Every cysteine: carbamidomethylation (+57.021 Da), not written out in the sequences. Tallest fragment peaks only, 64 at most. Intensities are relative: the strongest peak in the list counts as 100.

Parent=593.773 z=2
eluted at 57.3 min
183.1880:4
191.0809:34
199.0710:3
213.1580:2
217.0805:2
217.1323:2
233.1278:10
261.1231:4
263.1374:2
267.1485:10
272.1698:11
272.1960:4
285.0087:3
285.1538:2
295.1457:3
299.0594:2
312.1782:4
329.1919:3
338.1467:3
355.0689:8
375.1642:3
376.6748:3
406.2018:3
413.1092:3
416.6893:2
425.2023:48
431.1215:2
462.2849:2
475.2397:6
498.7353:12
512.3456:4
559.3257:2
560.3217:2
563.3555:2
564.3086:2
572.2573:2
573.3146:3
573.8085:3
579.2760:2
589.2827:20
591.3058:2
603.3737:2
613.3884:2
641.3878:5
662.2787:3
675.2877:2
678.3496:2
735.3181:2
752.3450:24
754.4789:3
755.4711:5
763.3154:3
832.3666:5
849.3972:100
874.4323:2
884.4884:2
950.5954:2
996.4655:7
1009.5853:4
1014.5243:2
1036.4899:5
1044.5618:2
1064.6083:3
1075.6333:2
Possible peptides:
1. (carb)-FFPYNYHR (prob. 99%)
PTMs: carbamylation on the N-terminus; Chemical formula: C58H71N15O13; Monoisotopic mass: 1185.5356 Da; Source protein: PDZ domain-containing protein 11 (PDZD11, Q5EBL8); Protein's organism: Homo sapiens; Observed mass: 1185.531 Da
Fragment annotation: b1 191.0809, int(PY-CO) 233.1278, int(PY) 261.1231, y4++ 295.1457, y2 312.1782, b2 338.1467, int(PYN) 375.1642, y5++ 376.6748, y6-NH3++ 416.6893, y6++ 425.2023, y3 475.2397, y7++ 498.7353, y4-NH3 572.2573, y4 589.2827, int(PYNYH) 675.2877, y5-NH3 735.3181, y5 752.3450, y6-NH3 832.3666, y6 849.3972, y7 996.4655

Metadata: The sample was sourced from Homo sapiens. Experimental condition: strain: BT-474; material: cultured breast cancer cells; extract: full proteome, hydrophilic strong anion exchange fractionation; fraction: 15. The peptides result from digestion with trypsin. The spectra were recorded with HCD fragmentation.